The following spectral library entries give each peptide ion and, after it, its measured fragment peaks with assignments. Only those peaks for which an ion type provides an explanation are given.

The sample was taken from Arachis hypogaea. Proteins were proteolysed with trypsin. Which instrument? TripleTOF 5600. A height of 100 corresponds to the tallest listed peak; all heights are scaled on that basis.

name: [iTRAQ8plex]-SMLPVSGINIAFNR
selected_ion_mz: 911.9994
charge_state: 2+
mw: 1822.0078
M/Z | height | Ion
----- | ----- | -----
175.118 | 5 | y1
392.242 | 6 | b1
495.291 | 4 | a2
505.282 | 3 | b2-H2O
507.263 | 2 | y4
523.281 | 14 | b2
568.303 | 3 | int. PVSGIN
608.370 | 5 | a3
620.355 | 2 | y5
636.372 | 10 | b3
734.393 | 3 | y6
832.502 | 3 | b5
1187.650 | 28 | y11
1300.719 | 3 | y12
1431.771 | 5 | y13
1822.996 | 100 | precursor
Match probability: 99%

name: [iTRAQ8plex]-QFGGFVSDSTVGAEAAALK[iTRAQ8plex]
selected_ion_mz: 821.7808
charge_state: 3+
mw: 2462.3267
M/Z | height | Ion
----- | ----- | -----
433.276 | 50 | b1
451.315 | 100 | y1
564.399 | 73 | y2
580.336 | 29 | b2
635.430 | 54 | y3
637.365 | 16 | b3
694.385 | 44 | b4
706.481 | 17 | y4
841.462 | 75 | b5
940.530 | 54 | b6
977.598 | 15 | y7
1027.555 | 22 | b7
1034.602 | 26 | y8
1142.587 | 37 | b8
1211.593 | 16 | b9-H2O
1312.648 | 18 | b10-H2O
Match probability: 99%